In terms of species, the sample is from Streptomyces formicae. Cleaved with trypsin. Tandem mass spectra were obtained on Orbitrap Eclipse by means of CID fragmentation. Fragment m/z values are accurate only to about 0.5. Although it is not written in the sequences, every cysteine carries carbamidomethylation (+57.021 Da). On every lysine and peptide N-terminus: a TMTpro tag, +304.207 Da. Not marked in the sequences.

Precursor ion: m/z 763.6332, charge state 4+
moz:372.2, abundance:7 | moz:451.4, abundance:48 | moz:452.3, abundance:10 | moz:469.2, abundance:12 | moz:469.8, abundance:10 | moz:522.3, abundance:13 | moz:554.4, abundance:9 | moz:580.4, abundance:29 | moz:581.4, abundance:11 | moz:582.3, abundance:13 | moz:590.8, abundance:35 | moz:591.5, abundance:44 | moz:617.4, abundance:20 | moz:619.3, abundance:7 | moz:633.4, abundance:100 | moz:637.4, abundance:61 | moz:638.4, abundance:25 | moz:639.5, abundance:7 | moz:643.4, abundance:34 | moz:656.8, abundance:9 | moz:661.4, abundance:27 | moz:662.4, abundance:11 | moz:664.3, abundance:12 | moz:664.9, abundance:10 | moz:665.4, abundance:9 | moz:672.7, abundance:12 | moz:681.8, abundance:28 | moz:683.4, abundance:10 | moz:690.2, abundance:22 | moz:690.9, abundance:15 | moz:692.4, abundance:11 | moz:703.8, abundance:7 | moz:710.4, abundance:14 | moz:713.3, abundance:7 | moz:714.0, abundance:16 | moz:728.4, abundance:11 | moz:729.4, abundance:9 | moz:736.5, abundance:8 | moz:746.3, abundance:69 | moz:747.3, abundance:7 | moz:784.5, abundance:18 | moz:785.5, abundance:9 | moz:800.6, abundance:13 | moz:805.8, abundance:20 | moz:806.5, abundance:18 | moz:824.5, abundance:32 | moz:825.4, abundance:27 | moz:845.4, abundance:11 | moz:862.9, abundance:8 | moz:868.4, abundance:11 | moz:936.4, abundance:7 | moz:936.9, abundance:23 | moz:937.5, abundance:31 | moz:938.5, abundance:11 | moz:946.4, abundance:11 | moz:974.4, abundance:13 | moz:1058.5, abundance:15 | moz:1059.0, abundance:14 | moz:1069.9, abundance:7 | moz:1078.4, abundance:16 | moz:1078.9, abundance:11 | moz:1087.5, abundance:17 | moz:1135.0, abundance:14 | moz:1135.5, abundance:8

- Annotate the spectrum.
  451.4 (y1), 452.3 (y1 13C), 580.4 (y2), 581.4 (y2 13C), 590.8 (b8++), 619.3 (y3-H2O), 633.4 (a4), 637.4 (y3), 638.4 (y3 13C), 643.4 (b4-H2O), 661.4 (b4), 662.4 (b4 13C), 784.5 (y4), 785.5 (y4 13C), 824.5 (b5), 862.9 (y12++), 936.4 (y13++), 937.5 (b6), 938.5 (b6 13C), 1058.5 (y15++)

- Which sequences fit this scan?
  DVAAYLNEFDGYEEYALFGEK (confident, 99%)